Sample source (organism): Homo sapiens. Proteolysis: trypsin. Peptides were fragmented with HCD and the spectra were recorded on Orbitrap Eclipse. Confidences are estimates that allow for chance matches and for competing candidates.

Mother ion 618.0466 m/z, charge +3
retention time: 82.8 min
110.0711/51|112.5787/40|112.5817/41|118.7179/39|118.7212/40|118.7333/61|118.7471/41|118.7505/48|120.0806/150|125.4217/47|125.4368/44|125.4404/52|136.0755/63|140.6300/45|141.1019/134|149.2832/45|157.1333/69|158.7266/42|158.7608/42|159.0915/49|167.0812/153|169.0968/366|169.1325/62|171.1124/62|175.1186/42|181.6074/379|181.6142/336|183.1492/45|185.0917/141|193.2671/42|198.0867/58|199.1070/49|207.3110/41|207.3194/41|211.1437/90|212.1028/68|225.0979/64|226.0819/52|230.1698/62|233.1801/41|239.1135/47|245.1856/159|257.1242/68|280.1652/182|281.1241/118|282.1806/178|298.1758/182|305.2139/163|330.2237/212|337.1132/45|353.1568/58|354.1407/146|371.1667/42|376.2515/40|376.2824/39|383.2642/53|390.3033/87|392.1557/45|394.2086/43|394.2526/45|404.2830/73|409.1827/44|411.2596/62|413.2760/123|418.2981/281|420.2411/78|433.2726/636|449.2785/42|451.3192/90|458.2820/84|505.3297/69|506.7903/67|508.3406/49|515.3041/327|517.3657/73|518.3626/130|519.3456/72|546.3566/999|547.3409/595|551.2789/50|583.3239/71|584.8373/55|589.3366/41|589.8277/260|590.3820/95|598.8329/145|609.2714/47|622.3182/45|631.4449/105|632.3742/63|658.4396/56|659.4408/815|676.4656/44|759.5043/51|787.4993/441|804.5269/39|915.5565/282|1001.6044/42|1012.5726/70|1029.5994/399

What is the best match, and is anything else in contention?
(+304.21)-QIIQQNPSLLPALL (almost certain)

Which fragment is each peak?
245.1856 is y2 | 280.1652 is internal-PSL-H2O | 282.1806 is internal-LPA | 298.1758 is internal-PSL | 305.2139 is whole tag | 371.1667 is internal-QQN | 411.2596 is internal-PSLL | 413.2760 is y4 | 433.2726 is b1 | 518.3626 is a2 | 546.3566 is b2 | 631.4449 is a3 | 659.4408 is b3 | 759.5043 is a4 | 787.4993 is b4 | 915.5565 is b5 | 1001.6044 is a6 | 1012.5726 is b6-NH3 | 1029.5994 is b6

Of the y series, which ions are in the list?
y2 and y4.

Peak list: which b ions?
b1, b2, b3, b4, b5 and b6.

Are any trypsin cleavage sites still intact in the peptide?
There are none.

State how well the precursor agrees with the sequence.
theoretical_mz=618.0458; error=+1.4 ppm.